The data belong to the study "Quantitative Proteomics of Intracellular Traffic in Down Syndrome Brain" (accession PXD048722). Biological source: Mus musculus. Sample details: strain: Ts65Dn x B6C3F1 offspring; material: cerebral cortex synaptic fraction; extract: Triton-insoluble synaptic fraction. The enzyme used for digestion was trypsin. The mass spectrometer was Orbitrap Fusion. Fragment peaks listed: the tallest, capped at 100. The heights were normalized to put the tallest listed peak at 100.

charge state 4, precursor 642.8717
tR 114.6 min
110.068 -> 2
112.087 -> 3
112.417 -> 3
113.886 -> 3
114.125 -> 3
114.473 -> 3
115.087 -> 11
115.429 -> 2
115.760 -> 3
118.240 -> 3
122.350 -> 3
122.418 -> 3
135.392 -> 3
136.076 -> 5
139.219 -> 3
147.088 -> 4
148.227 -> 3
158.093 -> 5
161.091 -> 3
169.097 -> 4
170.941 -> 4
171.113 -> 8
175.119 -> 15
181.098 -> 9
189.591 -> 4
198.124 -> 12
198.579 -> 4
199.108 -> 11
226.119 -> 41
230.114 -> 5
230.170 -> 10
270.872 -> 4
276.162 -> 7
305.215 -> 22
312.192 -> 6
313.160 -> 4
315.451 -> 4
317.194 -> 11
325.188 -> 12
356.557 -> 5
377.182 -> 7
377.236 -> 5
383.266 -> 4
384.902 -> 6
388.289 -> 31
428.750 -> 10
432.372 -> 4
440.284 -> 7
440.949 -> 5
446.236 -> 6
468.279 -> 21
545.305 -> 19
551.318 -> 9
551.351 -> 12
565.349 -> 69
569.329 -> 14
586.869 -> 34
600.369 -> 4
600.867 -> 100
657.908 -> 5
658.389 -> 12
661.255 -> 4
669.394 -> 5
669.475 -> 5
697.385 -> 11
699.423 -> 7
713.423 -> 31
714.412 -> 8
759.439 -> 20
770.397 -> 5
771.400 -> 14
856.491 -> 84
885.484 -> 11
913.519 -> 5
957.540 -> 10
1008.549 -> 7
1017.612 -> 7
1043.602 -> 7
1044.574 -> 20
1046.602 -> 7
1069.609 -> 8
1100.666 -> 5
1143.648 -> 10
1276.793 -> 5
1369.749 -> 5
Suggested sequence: (+304.21)-YTQK(+304.21)APQVSTPTLVEAAR, 0.99
Mods: a TMTpro tag on the N-terminus and a TMTpro tag on K4
Molecular formula: C102[13C]14H192N26[15N]4O34
Calculated monoisotopic mass: 2567.4568 Da
Error: +0.3 ppm
Explained intensity: 66%
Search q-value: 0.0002
From protein: Albumin (Alb, P07724)
Protein positions: 435-452
Protein's organism: Mus musculus
Measured neutral mass: 2567.458 Da
Order not fixed by the main ion series: P6-Q7
Matched peaks: y1 +R (175.12), y3 +AA (317.19), y4 +E (446.24), y5 +V (545.31), y6 +L (658.39), y7 +T (759.44), y8 +P (856.49), y8^2 (428.75), y9 +T (957.54), y10 +S (1044.57), y11 +V (1143.65), b1 +(+304.21)-Y (468.28), b2 +T (569.33), b3 +Q (697.39), b4^2 +K(+304.21) (565.35), b5^2 +A (600.87), b7^2 +PQ (713.42), y1-17 (158.09), b2-18 (551.32), a1 (440.28), a3 (669.39), internal AP (169.10), internal TP-28 (171.11), internal TP-18 (181.10), internal PQ-28 (198.12), internal TP (199.11), internal PQ (226.12), internal TQ (230.11), internal PTL (312.19), internal PQV (325.19), Imm-R-17 (112.09), Imm-Y (136.08), whole tag (305.22)